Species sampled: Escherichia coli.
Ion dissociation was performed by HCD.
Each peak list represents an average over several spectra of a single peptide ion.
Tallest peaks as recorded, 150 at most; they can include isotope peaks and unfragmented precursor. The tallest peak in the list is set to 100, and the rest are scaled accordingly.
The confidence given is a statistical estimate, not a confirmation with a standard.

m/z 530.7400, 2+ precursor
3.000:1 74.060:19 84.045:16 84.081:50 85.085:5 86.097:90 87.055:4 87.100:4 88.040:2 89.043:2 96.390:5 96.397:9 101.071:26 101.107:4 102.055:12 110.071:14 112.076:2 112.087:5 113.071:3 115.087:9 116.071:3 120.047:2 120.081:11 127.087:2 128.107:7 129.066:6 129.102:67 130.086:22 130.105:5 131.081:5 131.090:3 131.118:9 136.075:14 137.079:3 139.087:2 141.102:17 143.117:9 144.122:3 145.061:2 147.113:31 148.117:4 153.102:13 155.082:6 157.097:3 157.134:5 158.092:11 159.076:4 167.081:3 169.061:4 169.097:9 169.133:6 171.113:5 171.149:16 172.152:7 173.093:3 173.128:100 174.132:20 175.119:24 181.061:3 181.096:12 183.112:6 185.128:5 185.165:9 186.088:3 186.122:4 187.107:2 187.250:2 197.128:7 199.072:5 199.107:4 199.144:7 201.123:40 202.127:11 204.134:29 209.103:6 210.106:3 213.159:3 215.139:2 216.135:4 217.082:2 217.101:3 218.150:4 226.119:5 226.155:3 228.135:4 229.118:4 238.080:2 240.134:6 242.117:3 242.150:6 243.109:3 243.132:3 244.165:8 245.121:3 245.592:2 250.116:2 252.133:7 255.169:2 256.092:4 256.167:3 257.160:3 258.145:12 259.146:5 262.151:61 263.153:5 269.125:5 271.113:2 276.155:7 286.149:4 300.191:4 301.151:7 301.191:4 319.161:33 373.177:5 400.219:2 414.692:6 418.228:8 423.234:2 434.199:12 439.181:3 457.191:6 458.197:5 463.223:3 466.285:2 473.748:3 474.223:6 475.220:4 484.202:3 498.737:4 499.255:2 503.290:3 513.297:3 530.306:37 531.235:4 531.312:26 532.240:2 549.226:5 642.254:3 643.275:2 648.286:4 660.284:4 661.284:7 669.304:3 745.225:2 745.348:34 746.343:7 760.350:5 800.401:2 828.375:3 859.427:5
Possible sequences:
1) APM(+15.99)PVDGDSR	99%
PTMs: oxidation on M3
Matched intensity: 15%
Peak annotations:
m/z 88.040: Imm-D
m/z 112.087: Imm-R-NH3
m/z 141.102: a2
m/z 158.092: y1-NH3
m/z 169.097: b2
m/z 175.119: y1
m/z 252.133: b3-CH4SO
m/z 262.151: y2
m/z 263.153: y2 isotope
m/z 373.177: y7^2
m/z 434.199: y4
m/z 498.737: precursor-CH4SO^2
m/z 549.226: y5
m/z 745.348: y7
m/z 746.343: y7 isotope
m/z 828.375: y8-CH4SO